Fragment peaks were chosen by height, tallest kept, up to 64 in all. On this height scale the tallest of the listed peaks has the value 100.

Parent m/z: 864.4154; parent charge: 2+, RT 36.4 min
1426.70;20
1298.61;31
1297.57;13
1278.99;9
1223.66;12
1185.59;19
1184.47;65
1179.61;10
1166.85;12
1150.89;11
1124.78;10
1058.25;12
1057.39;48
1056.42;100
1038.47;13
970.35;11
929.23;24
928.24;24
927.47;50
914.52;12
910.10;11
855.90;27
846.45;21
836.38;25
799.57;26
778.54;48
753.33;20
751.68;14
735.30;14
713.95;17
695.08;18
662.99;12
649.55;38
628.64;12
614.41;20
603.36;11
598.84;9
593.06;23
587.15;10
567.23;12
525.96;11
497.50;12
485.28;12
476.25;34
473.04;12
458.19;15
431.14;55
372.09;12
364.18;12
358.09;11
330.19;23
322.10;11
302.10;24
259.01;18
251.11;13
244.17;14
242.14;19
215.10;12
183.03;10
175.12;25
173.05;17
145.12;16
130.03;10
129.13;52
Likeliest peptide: TAEELKEQANEYFR, 0.99
Elemental formula: C75H114N20O27 | Calculated monoisotopic mass: 1726.8162 Da | Mass error: +0.0 ppm | Backbone bonds with an ion: 10 of 13 | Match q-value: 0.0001 | Observed mass: 1726.816 Da | Order not fixed by the main ion series: T1-A2, Q8-N10
Assigned peaks:
- a2, 145.12
- b2, 173.05
- y1, 175.12
- b3, 302.10
- y2, 322.10
- b4, 431.14
- y3, 485.28
- y9 2+, 593.06
- y4, 614.41
- y10 2+, 649.55
- y11 2+, 713.95
- y12 2+, 778.54
- y7, 927.47
- y8-H2O, 1038.47
- y8, 1056.42
- y8 iso1, 1057.39
- y9, 1184.47
- y9 iso1, 1185.59
- y10, 1297.57
- y11, 1426.70

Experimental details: Source organism: Xenopus laevis. Sample details: material: egg extract; extract: biotinylated H3.3 N-terminal tail peptide pull-down, streptavidin beads. Peptides were generated by digestion with trypsin. Run on Orbitrap Fusion, fragmented with HCD. Fragments were measured at unit resolution, so match them within 0.5 m/z.